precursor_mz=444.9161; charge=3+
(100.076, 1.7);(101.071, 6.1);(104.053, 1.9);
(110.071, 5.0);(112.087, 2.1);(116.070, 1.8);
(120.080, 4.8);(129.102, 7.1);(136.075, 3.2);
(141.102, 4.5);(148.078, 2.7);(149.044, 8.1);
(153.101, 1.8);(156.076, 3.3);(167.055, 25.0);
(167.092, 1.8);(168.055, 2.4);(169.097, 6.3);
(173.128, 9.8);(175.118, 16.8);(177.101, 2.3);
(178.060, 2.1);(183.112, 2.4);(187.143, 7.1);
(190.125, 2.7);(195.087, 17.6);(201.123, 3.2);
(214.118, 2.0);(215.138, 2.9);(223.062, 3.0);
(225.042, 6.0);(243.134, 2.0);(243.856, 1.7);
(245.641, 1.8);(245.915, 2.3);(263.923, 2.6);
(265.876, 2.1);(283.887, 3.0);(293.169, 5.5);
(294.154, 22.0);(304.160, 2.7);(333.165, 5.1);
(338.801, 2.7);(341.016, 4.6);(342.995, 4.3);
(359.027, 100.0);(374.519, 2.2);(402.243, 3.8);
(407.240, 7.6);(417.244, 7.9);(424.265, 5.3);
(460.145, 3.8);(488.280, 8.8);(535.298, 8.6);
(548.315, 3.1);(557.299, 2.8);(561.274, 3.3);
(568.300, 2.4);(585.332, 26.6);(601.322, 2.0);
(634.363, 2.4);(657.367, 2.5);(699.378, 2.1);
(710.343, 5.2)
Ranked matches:
  GHVLQVNPALER | 99%
Molecular formula: C58H97N19O17; Calculated mass: 1331.7310 Da; Precursor mass error: -3.4 ppm; Cleavages seen: 10 of 11; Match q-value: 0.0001; Organism: Nitrospira moscoviensis; Order taken from the database: G1-H2
Fragment assignments: 101.071 Imm-Q; 110.071 Imm-H; 112.087 Imm-R-NH3; 167.092 a2+; 175.118 y1+; 195.087 b2+; 293.169 y5++; 294.154 b3+; 304.160 y2+; 407.240 b4+; 417.244 y3+; 488.280 y4+; 535.298 b5+; 568.300 y5-NH3+; 585.332 y5+; 634.363 b6+; 699.378 y6+

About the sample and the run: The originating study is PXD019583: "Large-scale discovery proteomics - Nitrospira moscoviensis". Taxonomy: Nitrospira moscoviensis. Experimental condition: run type: fraction series; strain: M-1; genome: NZ_CP011801.1; material: cells; medium: NOB mineral salts medium with nitrite; setting: membrane bioreactor, steady state; extract: soluble protein fraction, high pH reversed-phase fractionated; fraction: high pH fraction 4. Proteolysis was carried out with trypsin. Instrument for these spectra: Q Exactive.